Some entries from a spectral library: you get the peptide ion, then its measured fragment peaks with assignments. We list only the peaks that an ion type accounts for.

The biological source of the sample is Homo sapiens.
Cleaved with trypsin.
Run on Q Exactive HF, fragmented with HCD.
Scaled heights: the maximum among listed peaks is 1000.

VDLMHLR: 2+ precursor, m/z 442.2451
104.053; 95 <Imm-M>
110.072; 392 <Imm-H>
175.119; 547 <y1>
187.108; 277 <a2>
201.123; 291 <DL-28 internal>
215.103; 378 <b2>
229.119; 154 <DL internal>
278.655; 160 <y4(2+)>
288.204; 200 <y2>
328.188; 163 <b3>
335.198; 206 <y5(2+)>
382.191; 93 <LMH internal>
392.710; 311 <y6(2+)>
408.234; 96 <y3-17>
425.262; 708 <y3>
556.304; 850 <y4>
669.387; 735 <y5>
784.414; 1000 <y6>
Confidence: 99%

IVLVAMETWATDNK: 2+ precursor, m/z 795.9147
104.053; 83 <Imm-M>
129.103; 162 <y1-18>
130.086; 57 <y1-17>
147.113; 61 <y1>
159.092; 82 <Imm-W>
185.165; 717 <a2>
213.160; 1000 <b2>
261.156; 102 <y2>
284.198; 121 <LVA internal>
326.244; 423 <b3>
376.183; 59 <y3>
383.265; 85 <VLVA internal>
477.231; 143 <y4>
548.272; 128 <y5>
734.348; 129 <y6>
835.398; 158 <y7>
964.440; 125 <y8>
1095.478; 198 <y9>
1166.517; 351 <y10>
1265.582; 182 <y11>
1378.664; 132 <y12>
Confidence: 99%

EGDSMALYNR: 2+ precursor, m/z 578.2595
136.076; 292 <Imm-Y>
175.119; 229 <y1>
371.120; 303 <b4-18>
452.228; 429 <y3>
565.310; 488 <y4>
636.348; 1000 <y5>
767.388; 293 <y6>
854.417; 262 <y7>
Confidence: 99%